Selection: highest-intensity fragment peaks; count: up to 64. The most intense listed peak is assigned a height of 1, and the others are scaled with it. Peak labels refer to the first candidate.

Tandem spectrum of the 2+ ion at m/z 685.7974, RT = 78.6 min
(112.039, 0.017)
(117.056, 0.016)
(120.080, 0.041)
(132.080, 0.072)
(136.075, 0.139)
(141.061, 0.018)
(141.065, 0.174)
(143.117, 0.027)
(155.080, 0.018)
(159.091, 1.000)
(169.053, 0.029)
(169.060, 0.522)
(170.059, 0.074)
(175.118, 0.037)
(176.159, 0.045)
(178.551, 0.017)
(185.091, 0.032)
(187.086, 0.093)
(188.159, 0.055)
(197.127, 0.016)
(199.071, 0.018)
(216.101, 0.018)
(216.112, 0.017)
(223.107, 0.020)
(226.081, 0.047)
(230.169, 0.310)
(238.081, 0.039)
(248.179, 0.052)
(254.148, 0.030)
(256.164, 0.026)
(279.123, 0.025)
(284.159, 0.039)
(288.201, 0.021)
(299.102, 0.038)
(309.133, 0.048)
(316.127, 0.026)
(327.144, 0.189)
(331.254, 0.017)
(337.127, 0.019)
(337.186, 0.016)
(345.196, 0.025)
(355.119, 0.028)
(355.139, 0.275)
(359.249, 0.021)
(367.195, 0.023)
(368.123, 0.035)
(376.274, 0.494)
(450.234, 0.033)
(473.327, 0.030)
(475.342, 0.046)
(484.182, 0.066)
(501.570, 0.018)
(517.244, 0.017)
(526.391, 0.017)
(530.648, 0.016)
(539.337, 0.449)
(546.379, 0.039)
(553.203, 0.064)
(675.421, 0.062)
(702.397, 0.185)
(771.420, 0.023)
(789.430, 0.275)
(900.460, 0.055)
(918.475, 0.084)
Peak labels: y1 = 376.27, y2 = 539.34, y3 = 702.40, y4 = 789.43, y5 = 918.48, y1-NH3 = 359.25, y4-H2O = 771.42, y5-H2O = 900.46, b2-H3PO4 = 169.06, b3-H3PO4 = 355.14, b4-H3PO4 = 484.18, int(WE) = 316.13, imm(Y) = 136.08, imm(W) = 159.09, cleaved tag = 230.17
Best candidate: (ac)-S(ph)GWESYYK(tmt) (prob. 0.99)
Elemental formula: C58[13C]4H85N11[15N]O21P
Theoretical neutral mass: 1369.5794 Da
Precursor error: +0.6 ppm
Matched intensity: 67%
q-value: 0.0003
Source protein: X-ray repair cross-complementing protein 6 (XRCC6, P12956)
Protein's organism: Homo sapiens
Measured neutral mass: 1369.580 Da
Residues whose order the peaks leave open: S1-W3

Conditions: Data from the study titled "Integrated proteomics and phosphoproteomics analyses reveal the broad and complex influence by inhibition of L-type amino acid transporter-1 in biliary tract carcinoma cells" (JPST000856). Species of origin: Homo sapiens. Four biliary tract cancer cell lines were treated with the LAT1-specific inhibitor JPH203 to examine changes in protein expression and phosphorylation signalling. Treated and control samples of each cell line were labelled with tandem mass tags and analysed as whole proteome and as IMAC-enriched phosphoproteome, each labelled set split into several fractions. Cells treated with JPH203 for 1 day; proteins digested, TMT-labelled, phosphopeptides enriched by immobilized metal affinity chromatography (IMAC) or whole proteome analysed; fractionated; LC-MS/MS on Q Exactive with MS2-based TMT quantitation. Cleaved with trypsin. Measured on Q Exactive.